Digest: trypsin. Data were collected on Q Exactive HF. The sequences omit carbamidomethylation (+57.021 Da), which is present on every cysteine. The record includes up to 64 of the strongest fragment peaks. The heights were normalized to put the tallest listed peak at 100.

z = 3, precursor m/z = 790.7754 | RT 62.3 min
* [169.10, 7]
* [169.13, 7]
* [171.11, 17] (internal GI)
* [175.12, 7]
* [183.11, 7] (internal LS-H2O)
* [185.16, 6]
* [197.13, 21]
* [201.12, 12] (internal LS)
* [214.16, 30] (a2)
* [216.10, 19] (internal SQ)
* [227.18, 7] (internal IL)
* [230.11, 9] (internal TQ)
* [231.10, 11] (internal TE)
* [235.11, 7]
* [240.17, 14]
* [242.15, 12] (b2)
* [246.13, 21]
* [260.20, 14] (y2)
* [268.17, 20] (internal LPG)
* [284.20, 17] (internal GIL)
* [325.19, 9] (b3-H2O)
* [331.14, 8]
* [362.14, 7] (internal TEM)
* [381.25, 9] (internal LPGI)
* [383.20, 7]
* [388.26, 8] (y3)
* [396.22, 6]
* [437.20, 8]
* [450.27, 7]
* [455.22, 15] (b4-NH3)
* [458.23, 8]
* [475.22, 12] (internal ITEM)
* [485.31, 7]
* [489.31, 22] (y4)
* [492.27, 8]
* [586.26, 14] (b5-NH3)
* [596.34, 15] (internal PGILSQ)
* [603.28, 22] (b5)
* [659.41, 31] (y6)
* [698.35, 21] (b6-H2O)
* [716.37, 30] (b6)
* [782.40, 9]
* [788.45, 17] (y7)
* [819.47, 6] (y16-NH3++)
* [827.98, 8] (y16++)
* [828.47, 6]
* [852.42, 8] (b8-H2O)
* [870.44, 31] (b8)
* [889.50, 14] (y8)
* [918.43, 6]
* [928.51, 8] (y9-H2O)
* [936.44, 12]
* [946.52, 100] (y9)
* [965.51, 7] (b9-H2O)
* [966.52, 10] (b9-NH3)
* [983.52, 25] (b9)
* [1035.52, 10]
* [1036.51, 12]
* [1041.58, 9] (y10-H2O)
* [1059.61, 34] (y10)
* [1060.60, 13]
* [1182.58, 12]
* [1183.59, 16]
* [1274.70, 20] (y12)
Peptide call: QITEMLPGILSQLGTEGLTQLK
ID confidence: 99%
Formula: C104H180N26O34S | Theoretical neutral mass: 2369.2876 Da | Explained intensity: 74% | Bond coverage: 14 of 21 | Precursor neutral mass: 2369.304 Da